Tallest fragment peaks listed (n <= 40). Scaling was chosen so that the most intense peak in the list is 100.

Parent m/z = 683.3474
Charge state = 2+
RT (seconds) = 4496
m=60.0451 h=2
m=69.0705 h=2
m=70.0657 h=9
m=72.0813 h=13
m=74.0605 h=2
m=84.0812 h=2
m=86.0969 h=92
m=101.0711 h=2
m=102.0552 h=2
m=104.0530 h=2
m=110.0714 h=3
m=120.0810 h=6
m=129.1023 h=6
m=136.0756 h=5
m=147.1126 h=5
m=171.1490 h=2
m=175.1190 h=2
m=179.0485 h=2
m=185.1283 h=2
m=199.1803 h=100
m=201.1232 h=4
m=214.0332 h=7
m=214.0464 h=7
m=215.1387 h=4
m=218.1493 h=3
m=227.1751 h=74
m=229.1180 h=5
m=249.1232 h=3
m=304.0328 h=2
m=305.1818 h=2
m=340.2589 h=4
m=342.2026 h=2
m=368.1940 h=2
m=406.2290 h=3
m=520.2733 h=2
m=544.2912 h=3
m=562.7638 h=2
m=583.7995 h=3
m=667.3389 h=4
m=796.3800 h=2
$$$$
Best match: IIIDDEFNTSAK, probability 99%
Modifications: none; Chemical formula: C60H96N14O22; Precursor error: -1.5 ppm; Matched intensity: 81%; Source protein: Dihydrolipoyl dehydrogenase (CNAG_07004, J9VKA9); Residues: 340-351
Fragment ions:
* 199.1803 = a2
* 86.0969 = L/I immonium
* 227.1751 = b2
* 129.1023 = y1-H2O
* 120.0810 = F immonium
* 229.1180 = int(ID)
* 147.1126 = y1
* 201.1232 = y2-NH3
* 340.2589 = b3
* 667.3389 = y6
* 406.2290 = y4
* 218.1493 = y2
* 102.0552 = E immonium
* 74.0605 = T immonium
* 305.1818 = y3
* 520.2733 = y5
* 60.0451 = S immonium
* 84.0812 = K-NH3 immonium
* 342.2026 = int(IID)
* 796.3800 = y7

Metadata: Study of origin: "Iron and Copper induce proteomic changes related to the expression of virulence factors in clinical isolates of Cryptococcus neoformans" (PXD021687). The origin of the sample is Cryptococcus neoformans VNI. The protein sample was treated with trypsin for digestion. The instrument was Q Exactive HF.